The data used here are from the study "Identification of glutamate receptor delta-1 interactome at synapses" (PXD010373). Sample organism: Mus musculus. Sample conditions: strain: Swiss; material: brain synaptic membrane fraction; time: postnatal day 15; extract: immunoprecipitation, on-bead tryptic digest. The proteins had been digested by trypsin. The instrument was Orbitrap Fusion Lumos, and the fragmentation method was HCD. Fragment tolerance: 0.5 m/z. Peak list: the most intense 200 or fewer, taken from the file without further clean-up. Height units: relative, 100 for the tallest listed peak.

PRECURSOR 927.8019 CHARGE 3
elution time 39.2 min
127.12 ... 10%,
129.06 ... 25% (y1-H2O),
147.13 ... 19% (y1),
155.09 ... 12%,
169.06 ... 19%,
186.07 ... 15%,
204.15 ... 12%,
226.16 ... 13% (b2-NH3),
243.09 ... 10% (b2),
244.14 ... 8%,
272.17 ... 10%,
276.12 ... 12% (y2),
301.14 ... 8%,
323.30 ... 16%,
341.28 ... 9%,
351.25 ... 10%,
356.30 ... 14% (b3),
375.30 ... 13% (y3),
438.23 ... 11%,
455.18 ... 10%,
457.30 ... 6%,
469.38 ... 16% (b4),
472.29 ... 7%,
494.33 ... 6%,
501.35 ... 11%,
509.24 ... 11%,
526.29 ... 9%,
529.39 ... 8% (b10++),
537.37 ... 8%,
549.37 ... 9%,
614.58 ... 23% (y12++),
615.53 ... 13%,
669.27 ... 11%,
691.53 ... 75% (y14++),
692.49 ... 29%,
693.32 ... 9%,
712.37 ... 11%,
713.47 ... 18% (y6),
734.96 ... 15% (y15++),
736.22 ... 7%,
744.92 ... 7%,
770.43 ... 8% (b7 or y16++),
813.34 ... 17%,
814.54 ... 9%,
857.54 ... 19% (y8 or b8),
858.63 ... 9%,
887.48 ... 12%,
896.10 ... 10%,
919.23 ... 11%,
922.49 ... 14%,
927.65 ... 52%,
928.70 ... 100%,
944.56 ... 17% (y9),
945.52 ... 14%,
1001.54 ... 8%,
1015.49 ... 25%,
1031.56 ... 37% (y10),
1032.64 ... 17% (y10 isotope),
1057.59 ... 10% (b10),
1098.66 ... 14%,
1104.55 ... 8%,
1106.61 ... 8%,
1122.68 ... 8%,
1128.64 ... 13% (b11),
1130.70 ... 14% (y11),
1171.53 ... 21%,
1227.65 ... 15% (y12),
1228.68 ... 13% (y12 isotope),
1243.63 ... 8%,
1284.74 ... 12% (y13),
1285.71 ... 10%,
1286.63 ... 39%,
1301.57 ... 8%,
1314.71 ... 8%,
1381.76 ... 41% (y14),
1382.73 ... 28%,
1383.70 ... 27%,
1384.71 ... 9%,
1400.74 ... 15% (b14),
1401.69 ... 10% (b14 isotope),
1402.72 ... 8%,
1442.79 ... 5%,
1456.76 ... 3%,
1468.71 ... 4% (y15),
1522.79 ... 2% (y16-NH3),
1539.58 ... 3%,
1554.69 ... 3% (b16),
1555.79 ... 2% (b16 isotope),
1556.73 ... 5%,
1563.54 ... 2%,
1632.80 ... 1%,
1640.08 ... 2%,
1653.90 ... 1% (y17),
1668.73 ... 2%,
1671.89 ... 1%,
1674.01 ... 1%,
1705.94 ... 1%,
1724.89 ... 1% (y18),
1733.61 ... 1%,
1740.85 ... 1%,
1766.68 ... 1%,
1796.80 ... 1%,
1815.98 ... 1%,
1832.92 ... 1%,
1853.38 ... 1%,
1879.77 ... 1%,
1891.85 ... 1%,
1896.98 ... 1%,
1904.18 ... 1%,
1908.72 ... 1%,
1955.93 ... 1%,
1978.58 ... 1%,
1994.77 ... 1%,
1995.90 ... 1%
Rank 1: NKIIADDSEAANASPGPVSSGSPLQVEK - confident, 99%
Precursor error: +0.4 ppm | Backbone bonds with an ion: 16 of 27 | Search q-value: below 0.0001 | Taxon: Mus musculus | Order not shown by the fragments: N1-K2, A5-A10, N12-A13, S20-S22, P23-Q25